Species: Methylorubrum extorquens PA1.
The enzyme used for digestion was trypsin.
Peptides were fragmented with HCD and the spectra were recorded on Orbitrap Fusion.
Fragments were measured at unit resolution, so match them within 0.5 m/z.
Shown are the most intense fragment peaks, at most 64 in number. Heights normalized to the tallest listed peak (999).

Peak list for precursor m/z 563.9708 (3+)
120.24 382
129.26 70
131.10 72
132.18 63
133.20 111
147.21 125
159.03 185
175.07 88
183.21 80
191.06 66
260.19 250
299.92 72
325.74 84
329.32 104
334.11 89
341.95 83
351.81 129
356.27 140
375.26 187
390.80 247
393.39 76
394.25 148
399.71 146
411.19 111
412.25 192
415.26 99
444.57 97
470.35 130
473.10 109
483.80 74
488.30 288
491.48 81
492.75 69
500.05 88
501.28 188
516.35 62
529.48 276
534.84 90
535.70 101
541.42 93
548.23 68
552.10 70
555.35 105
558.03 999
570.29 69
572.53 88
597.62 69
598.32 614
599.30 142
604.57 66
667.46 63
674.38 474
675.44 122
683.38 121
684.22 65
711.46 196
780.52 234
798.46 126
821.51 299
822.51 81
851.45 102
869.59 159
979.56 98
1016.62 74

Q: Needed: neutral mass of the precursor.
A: That works out to 1688.891 Da: (m/z − 1.00728) × 3.

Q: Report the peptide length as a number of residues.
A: 15 residues in total.

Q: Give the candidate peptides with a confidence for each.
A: RPTDAGLSAFWLDIK
Match confidence: 99%

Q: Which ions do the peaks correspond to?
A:
147.21: y1
260.19: y2
131.10: y2++
375.26: y3
488.30: y4
674.38: y5
821.51: y6
979.56: y8
541.42: b5
598.32: b6
299.92: b6++
711.46: b7
356.27: b7++
798.46: b8
399.71: b8++
869.59: b9
1016.62: b10
390.80: b8-H2O++
851.45: b9-H2O
500.05: b10-H2O++
570.29: a6
470.35: b4 or y4-H2O
558.03: prec-H2O+++
120.24: immonium F
159.03: immonium W
599.30: b6 13C
675.44: y5 13C
822.51: y6 13C